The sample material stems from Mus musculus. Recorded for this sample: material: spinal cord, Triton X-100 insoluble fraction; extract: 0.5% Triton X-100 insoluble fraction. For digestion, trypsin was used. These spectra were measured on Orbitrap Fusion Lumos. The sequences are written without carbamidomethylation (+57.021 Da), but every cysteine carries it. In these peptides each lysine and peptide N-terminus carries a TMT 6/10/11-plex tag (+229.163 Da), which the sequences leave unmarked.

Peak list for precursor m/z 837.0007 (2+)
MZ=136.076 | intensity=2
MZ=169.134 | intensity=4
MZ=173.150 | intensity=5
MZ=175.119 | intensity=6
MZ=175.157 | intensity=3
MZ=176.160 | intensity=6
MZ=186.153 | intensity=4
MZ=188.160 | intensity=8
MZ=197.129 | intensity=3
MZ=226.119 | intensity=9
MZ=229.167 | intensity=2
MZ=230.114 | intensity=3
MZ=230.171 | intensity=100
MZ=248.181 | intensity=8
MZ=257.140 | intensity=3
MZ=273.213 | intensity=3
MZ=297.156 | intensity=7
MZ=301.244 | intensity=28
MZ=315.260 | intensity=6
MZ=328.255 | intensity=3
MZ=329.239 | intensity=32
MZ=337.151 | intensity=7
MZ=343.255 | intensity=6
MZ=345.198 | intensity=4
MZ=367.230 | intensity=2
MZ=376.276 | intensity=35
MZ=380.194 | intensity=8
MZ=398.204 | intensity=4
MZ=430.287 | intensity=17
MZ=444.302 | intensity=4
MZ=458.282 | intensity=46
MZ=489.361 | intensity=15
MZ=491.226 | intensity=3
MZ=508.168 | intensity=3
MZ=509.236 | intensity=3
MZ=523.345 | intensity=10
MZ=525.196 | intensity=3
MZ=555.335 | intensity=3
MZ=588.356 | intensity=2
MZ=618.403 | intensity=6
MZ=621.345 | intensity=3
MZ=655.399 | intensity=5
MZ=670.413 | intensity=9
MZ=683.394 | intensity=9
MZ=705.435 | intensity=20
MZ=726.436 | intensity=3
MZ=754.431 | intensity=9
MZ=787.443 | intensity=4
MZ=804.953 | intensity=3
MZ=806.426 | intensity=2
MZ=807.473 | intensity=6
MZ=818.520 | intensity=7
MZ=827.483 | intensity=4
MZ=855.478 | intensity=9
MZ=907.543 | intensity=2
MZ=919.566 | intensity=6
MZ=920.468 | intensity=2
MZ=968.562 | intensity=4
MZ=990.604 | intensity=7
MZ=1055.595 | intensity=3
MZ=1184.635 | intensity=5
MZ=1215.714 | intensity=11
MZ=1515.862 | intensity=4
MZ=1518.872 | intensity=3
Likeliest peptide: VEPQATISEIK, confident, 99%
Mods: only the fixed ones | Calculated mass: 1671.9813 Da | Intensity explained: 71% | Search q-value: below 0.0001 | Order not shown by the fragments: none
Explained peaks:
376.28: y1
489.36: y2
618.40: y3
705.44: y4
818.52: y5
919.57: y6
990.60: y7
1215.71: y9
329.24: b1
458.28: b2
555.34: b3
683.39: b4
754.43: b5
855.48: b6
968.56: b7
1055.60: b8
1184.64: b9
301.24: a1
430.29: a2
655.40: a4
726.44: a5
827.48: a6
226.12: internal PQ
297.16: internal PQA
398.20: internal PQAT
230.17: whole tag